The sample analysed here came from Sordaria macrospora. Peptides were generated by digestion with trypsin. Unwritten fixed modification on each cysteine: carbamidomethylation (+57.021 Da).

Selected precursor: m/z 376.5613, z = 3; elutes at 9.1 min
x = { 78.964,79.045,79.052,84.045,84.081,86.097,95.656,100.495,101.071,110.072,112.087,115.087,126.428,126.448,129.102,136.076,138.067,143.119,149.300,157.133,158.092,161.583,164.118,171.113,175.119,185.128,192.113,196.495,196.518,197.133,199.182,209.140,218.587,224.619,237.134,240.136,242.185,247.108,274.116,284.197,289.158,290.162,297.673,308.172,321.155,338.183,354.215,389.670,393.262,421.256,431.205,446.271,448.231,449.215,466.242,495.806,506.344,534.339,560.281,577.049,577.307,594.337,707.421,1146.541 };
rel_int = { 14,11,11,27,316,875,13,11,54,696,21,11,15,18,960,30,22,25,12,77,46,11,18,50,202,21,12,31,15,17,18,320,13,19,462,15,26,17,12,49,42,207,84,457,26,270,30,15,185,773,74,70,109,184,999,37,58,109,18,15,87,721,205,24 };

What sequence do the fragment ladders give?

The precursor ion (m/z 376.5613, charge 3+) has a neutral mass of 1126.662 Da.

y ions, from the C-terminus, starting at water plus a proton (19.018):
y1 175.119: +156.101 = R
y2 338.183: +163.064 = Y
y3 466.242: +128.059 = Q
y4 594.337: +128.095 = K
y5 707.421: +113.084 = L/I
Taking the last y ion from MH+ leaves 420.25 = an unread stretch

The b series goes from the N-terminus, and its starting value is a proton (1.007):
b2 237.134: +236.127 = possibly H + V (order not shown)
b3 308.172: +71.038 = A
b4 421.256: +113.084 = L/I
b5 534.339: +113.083 = L/I

These singly charged ions give only part of the sequence: (236.127 Da)ALLKQYR. L is written for L/I.

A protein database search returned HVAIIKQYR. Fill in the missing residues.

The gap of 236.127 is HV, calculated 236.127.
Whole peptide: calculated 1126.661 Da, measured 1126.662.

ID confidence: high
Assignments:
84.045 → immonium Q-NH3
84.081 → immonium K-NH3
86.097 → immonium L/I
101.071 → immonium Q
110.072 → immonium H
112.087 → immonium R-NH3
136.076 → immonium Y
143.119 → int VA-CO
157.133 → int AI-CO
158.092 → y1-NH3
171.113 → int VA
175.119 → y1
185.128 → int AI
209.140 → a2
237.134 → b2
242.185 → int IK
284.197 → int VAI
289.158 → y4-NH3++
290.162 → b3-H2O
297.673 → y4++
308.172 → b3
321.155 → y2-NH3
338.183 → y2
354.215 → y5++
393.262 → a4
421.256 → b4
446.271 → y7++
448.231 → y3-H2O
449.215 → y3-NH3
466.242 → y3
495.806 → y8++
506.344 → a5
534.339 → b5
577.307 → y4-NH3
594.337 → y4
707.421 → y5